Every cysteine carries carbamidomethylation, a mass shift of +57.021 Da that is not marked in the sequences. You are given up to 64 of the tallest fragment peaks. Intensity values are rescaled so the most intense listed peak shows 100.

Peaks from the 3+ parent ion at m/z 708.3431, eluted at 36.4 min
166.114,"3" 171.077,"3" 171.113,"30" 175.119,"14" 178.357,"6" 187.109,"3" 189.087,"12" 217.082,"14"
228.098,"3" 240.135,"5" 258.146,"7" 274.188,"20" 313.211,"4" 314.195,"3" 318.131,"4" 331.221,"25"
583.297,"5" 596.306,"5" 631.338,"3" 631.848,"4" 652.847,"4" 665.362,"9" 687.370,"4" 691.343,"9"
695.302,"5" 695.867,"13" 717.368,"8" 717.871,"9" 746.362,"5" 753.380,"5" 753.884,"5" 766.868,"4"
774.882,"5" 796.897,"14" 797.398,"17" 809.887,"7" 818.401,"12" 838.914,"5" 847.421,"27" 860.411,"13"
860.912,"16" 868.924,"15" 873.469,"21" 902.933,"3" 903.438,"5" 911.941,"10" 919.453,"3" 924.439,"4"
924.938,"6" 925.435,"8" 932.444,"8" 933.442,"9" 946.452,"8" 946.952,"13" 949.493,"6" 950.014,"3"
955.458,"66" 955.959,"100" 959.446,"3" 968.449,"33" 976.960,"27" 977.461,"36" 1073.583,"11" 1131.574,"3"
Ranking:
1. AVSETSDELAK[Carbamyl]WYGPDRR - 90%
Theoretical neutral mass: 2122.0079 Da
Error: -0.2 ppm
Cleavages seen: 10 of 17
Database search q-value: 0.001
Order taken from the database: A1-V2, A10-D16
Ions assigned: 977.461 -> y16++ iso1, 968.449 -> y16-NH3++, 171.113 -> b2, 976.960 -> y16++, 331.221 -> y2, 860.912 -> y14-NH3++ iso1, 868.924 -> y14++, 175.119 -> y1, 860.411 -> y14-NH3++, 818.401 -> y13++, 933.442 -> y15++, 717.871 -> y11++ iso1, 932.444 -> y7-NH3, 717.368 -> y11++, 925.435 -> y15-NH3++ iso1, 809.887 -> y13-NH3++, 258.146 -> b3, 924.938 -> y15-NH3++, 583.297 -> y5-NH3, 746.362 -> y6-NH3, 240.135 -> b3-H2O, 774.882 -> y12++, 596.306 -> y9++, 318.131 -> int(SET), 313.211 -> y2-H2O, 924.439 -> y15-H2O++, 652.847 -> y10++, 166.114 -> y2++, 314.195 -> y2-NH3

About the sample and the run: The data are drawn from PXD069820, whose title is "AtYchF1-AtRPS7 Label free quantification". The sample was taken from Arabidopsis thaliana. The sample: material: whole seedlings; time: 11 days old. The peptides come from proteins digested with trypsin. Instrument: Orbitrap Fusion Lumos (fragmentation by HCD).